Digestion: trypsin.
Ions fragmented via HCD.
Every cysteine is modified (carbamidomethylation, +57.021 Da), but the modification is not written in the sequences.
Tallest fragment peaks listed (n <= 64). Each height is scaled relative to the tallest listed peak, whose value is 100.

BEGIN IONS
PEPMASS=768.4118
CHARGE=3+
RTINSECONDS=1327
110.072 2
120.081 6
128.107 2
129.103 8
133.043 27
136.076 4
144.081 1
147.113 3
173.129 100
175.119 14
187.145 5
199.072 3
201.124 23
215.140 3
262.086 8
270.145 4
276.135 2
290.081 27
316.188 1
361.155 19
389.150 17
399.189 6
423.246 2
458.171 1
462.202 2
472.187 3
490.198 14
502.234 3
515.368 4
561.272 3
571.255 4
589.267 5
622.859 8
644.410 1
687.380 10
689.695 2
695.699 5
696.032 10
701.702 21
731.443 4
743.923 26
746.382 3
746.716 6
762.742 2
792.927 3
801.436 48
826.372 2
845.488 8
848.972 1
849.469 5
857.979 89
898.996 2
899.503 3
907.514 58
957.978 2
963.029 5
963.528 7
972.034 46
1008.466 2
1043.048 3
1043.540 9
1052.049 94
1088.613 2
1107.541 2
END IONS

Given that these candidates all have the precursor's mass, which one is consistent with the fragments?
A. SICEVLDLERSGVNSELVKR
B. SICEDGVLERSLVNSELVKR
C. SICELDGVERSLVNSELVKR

A fits best.

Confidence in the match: near certain
Fragment ions: imm C(cam) = 133.043, a2 = 173.129, y1 = 175.119, b2 = 201.124, CE-28 internal = 262.086, CE internal = 290.081, b3 = 361.155, CEV internal = 389.150, y7^2 = 423.246, a4 = 462.202, b4-18 = 472.187, b4 = 490.198, ICEV internal = 502.234, y4 = 515.368, a5 = 561.272, b5-18 = 571.255, b5 = 589.267, y11^2 = 622.859, y5 = 644.410, y12^2 = 687.380, y18^3 = 701.702, y6 = 731.443, y13^2 = 743.923, y14-17^2 = 792.927, y14^2 = 801.436, y7 = 845.488, y15-18^2 = 848.972, y15-17^2 = 849.469, y15^2 = 857.979, y16-17^2 = 898.996, y16-17^2 iso1 = 899.503, y16^2 = 907.514, y17-18^2 = 963.029, y17-17^2 = 963.528, y17^2 = 972.034, y18-18^2 = 1043.048, y18-17^2 = 1043.540, y18^2 = 1052.049, y10 = 1088.613